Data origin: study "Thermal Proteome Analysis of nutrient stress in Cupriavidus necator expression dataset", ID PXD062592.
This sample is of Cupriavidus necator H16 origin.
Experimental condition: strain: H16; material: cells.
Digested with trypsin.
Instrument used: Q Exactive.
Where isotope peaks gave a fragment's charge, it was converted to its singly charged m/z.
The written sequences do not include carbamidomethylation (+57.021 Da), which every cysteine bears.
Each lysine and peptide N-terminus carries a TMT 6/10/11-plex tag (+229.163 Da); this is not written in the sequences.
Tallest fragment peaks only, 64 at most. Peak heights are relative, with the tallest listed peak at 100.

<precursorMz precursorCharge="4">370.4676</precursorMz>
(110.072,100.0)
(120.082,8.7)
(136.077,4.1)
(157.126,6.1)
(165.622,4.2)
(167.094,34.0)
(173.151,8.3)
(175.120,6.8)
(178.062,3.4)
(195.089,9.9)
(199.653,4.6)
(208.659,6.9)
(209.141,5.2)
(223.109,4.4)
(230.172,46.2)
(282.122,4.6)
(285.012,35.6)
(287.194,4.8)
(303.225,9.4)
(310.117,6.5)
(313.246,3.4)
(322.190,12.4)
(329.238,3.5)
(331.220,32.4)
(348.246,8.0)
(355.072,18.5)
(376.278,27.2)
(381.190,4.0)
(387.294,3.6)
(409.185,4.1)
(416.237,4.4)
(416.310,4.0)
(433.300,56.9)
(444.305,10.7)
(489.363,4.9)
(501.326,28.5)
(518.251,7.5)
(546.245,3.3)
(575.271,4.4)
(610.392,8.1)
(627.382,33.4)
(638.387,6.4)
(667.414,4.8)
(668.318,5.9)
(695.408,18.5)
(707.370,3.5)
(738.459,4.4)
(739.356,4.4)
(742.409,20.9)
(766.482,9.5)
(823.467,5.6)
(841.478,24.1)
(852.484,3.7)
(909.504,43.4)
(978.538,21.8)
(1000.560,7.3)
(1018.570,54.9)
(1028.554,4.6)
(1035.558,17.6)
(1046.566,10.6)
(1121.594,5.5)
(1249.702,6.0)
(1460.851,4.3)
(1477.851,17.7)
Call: GTIGHVDHGK (0.70); alternatively GTIHGVDHGK (0.30)
Observed mass: 1477.841 Da
Ions assigned (first sequence): 376.278 = y(1), 433.300 = y(2), 978.538 = y(7), 287.194 = b(1), 501.326 = b(3), 695.408 = b(5), 909.504 = b(7), 1046.566 = b(8), 1028.554 = b(8)-H2O, 667.414 = a(5), 1018.570 = a(8), 310.117 = internal DHG, 409.185 = internal GHVD, 110.072 = H immonium, 230.172 = intact tag